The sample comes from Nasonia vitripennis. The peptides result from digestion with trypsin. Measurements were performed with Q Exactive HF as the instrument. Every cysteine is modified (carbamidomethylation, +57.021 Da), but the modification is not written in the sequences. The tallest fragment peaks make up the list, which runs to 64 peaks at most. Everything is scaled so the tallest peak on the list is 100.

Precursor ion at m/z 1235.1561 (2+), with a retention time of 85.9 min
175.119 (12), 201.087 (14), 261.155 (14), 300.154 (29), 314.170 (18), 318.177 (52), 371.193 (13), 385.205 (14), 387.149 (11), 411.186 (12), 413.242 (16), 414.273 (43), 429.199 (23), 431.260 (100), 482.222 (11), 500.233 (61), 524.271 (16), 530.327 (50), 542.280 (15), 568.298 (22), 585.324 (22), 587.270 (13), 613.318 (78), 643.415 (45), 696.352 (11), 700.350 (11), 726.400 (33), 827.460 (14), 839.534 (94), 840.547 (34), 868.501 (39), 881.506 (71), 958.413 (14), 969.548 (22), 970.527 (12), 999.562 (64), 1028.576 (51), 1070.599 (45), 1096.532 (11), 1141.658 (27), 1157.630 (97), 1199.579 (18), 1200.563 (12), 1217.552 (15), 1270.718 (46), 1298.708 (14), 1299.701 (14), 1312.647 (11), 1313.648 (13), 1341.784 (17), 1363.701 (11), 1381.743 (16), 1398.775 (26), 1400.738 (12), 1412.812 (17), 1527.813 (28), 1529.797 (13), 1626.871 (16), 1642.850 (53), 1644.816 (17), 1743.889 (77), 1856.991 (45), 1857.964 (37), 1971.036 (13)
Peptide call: AELDALLTDEQLSACPVLVLGNK
How sure: fairly confident, 90%
Modifications: only the fixed ones
Error: +5.8 ppm
Cleavages seen: 19 of 22
Source protein: small monomeric GTPase (100119718, K7IWW9)
Protein's organism: Nasonia vitripennis
Measured neutral mass: 2468.298 Da
Assigned peaks: 201.09: b2, 261.16: y2, 300.15: internal LDA, 314.17: b3, 318.18: y3, 371.19: internal EQL, 411.19: b4-H2O, 413.24: internal LDAL, 429.20: b4, 431.26: y4, 482.22: b5-H2O, 500.23: b5, 530.33: y5, 585.32: a6, 613.32: b6, 643.42: y6, 726.40: b7, 839.53: y8, 999.56: y9, 1070.60: y10, 1157.63: y11, 1199.58: b11, 1270.72: y12, 1312.65: b12, 1313.65: b12 isotope, 1381.74: y13-NH3, 1398.78: y13, 1527.81: y14, 1642.85: y15, 1743.89: y16, 1856.99: y17